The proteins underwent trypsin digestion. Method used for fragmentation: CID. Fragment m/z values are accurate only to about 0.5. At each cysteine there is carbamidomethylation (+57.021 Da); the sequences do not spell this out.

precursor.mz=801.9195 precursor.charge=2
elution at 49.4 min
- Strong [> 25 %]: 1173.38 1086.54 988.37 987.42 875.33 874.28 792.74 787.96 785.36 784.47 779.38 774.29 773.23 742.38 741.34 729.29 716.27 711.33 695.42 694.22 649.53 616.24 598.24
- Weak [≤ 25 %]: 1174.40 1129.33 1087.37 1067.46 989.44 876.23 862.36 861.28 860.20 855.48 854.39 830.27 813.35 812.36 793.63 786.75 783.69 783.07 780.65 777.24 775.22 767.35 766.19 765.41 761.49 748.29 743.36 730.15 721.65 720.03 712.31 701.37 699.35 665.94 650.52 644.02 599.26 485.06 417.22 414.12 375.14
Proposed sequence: MGQLSVLTGNQGEIR
P(correct): 0.99
Modifications: none
Formula: C66H115N21O23S
Calculated monoisotopic mass: 1601.8195 Da
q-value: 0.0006
Residues the ladder does not order: M1-L4, N10-Q11, E13-R15
Fragment assignments: 417.22: y3 | 598.24: b6-18 | 616.24: b6 | 711.33: b7-18 | 716.27: y6 | 729.29: b7 | 773.23: y7 | 774.29: y7 13C | 792.74: prec-18^2+ | 812.36: b8-18 | 830.27: b8 | 874.28: y8 | 875.33: y8 13C | 987.42: y9 | 988.37: y9 13C | 1086.54: y10 | 1087.37: y10 13C | 1129.33: b11 | 1173.38: y11 | 1174.40: y11 13C